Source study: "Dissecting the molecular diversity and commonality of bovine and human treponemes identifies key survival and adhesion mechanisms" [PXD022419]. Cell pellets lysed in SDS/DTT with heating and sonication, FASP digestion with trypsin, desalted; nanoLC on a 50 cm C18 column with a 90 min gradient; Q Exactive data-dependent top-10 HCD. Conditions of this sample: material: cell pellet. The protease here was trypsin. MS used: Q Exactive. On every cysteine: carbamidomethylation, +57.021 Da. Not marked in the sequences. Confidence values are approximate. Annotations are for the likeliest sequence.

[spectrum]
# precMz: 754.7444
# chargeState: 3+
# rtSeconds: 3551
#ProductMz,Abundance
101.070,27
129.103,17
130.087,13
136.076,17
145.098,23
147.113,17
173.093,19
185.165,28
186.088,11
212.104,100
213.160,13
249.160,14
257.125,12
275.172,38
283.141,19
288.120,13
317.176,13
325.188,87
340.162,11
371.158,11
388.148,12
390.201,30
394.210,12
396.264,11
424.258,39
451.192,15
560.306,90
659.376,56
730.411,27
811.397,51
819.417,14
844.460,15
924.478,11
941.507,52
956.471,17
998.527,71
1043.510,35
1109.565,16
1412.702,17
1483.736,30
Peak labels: [(147.113, "y1+ +K"), (275.172, "y3+ +GA"), (390.201, "y4+ +D"), (560.306, "y6+ +GI"), (659.376, "y7+ +V"), (730.411, "y8+ +A"), (844.460, "y9+ +N"), (941.507, "y10+ +P"), (998.527, "y11+ +G"), (213.160, "b2+ +VL"), (424.258, "b4+ +PN"), (129.103, "y1-H2O+"), (130.087, "y1-NH3+"), (924.478, "y10-NH3+"), (1109.565, "y12-NH3+"), (185.165, "a2+"), (396.264, "a4+"), (186.088, "int(QG)"), (212.104, "int(PN)"), (283.141, "int(QGP)"), (325.188, "int(LPN)"), (340.162, "int(GPNA)"), (101.070, "immonium Q")]
Proposed sequence: VLPNLVGGSADLQGPNAVGIDGAK
ID confidence: 90%
Calculated monoisotopic mass: 2261.2016 Da
Error: +4.3 ppm
Intensity explained: 71%
Measured neutral mass: 2261.211 Da
Looks chimeric with: TADTIYIAGQALSHCVANTVR (3+), giving b2+ 173.093, b3+ 288.120, y7+ 819.417, y8+ 956.471, y9+ 1043.510